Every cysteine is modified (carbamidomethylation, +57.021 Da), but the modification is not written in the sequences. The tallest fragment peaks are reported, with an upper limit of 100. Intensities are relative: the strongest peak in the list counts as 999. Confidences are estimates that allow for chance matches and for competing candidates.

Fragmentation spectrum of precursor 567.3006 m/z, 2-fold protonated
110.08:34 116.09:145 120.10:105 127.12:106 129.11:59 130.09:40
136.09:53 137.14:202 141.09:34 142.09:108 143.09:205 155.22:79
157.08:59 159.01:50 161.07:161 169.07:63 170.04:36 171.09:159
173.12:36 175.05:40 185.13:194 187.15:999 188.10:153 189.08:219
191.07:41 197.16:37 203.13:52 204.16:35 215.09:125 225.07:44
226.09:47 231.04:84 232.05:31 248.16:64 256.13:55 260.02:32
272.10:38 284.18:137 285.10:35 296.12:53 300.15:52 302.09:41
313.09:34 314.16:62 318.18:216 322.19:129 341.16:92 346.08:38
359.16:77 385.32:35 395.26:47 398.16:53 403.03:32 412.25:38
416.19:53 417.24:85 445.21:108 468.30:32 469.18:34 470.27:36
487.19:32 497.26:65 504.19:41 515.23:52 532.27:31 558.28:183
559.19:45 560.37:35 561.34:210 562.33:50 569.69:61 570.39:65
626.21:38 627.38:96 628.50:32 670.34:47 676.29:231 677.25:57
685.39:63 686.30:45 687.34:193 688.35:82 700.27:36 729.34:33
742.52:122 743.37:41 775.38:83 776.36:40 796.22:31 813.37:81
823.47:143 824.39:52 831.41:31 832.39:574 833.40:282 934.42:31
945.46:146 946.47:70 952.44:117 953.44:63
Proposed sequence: STIGVDGSVYK[Label:13C(6)15N(2)], 0.99
Elemental formula: C43[13C]6H80N10[15N]2O18 | Calculated monoisotopic mass: 1132.5856 Da | Mass error: +1.0 ppm | Explained intensity: 38% | Bond coverage: 9 of 10 | Species: Homo sapiens | Stretches of unproven order: S1-T2
Fragment annotation:
imm. Y: 136.09
y1-H2O: 137.14
y1: 155.22
a2: 161.07
b2-H2O: 171.09
b2: 189.08
b3-H2O: 284.18
y2-H2O: 300.15
b3: 302.09
y2: 318.18
b4-H2O: 341.16
b4: 359.16
y3: 417.24
y4: 504.19
precursor-H2O^2+: 558.28
y5: 561.34
y5 13C: 562.33
y6: 676.29
y6 13C: 677.25
y7: 775.38
y7 13C: 776.36
y8: 832.39
y8 13C: 833.40
y9: 945.46
y9 13C: 946.47

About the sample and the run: Organism: Homo sapiens. The peptides were measured on Orbitrap Fusion. The fragment scans are low resolution (about ±0.5 m/z).